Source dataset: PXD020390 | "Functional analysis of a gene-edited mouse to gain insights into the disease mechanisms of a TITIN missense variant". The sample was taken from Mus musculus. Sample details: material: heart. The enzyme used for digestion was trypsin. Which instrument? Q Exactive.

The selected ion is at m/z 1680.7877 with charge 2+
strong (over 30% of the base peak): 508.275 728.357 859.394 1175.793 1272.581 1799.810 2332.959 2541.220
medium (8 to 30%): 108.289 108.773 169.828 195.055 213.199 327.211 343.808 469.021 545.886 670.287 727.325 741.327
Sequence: VADTSSTTIELEWEPPAFNGGGEIMGYFVDK (0.60)
Measured neutral mass: 3359.561 Da
Explained peaks: 1272.581: y12 | 508.275: y4 | 859.394: y7 | 728.357: y6